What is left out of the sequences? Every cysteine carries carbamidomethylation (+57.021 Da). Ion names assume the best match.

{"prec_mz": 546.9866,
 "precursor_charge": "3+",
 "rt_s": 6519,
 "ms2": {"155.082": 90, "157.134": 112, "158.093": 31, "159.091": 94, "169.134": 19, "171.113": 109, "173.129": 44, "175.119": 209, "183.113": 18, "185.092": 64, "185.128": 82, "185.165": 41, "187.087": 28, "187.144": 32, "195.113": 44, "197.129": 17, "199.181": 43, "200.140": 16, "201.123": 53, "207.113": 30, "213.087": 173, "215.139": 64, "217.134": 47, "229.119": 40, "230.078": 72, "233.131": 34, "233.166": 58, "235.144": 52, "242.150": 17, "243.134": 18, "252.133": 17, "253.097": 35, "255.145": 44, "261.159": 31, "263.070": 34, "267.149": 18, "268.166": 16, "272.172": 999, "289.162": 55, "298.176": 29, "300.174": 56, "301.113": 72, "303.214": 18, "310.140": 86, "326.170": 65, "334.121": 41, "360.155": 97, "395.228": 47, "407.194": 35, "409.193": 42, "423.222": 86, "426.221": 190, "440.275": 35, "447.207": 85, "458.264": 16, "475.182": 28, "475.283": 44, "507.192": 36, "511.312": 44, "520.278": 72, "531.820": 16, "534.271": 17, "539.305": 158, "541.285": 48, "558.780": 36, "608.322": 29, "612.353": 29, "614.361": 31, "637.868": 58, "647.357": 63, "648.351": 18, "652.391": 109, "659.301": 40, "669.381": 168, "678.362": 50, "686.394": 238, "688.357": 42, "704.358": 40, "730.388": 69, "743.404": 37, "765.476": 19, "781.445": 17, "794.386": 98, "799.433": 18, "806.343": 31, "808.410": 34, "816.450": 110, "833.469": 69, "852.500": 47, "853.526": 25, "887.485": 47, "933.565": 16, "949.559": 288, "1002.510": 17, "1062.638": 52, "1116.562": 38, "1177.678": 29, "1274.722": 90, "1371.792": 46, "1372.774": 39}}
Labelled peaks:
m/z 949.559: y8
m/z 686.394: y12^2+
m/z 175.119: y1
m/z 426.221: y3
m/z 539.305: y4
m/z 171.113: b2
m/z 652.391: y5
m/z 1274.722: y11
m/z 310.140: internal PPD
m/z 423.222: internal PPDL
m/z 520.278: internal PPPDL
m/z 326.170: internal PDL
m/z 637.868: y11^2+
m/z 289.162: y2
m/z 1062.638: y9
m/z 852.500: y7
m/z 1371.792: y12
m/z 475.283: y8^2+
m/z 409.193: y3-17
m/z 407.194: internal PPPD
m/z 158.093: y1-17
m/z 1177.678: y10
m/z 298.176: internal LPS
m/z 765.476: y6
m/z 252.133: internal GPP
m/z 268.166: b3
m/z 531.820: y9^2+
Peptide candidates:
* LGPPPDLPSLLLHNR: 50%
* IGPPPDLPSLLLHNR: 50%

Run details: Enzyme used for proteolysis: trypsin. Instrument for these spectra: Q Exactive.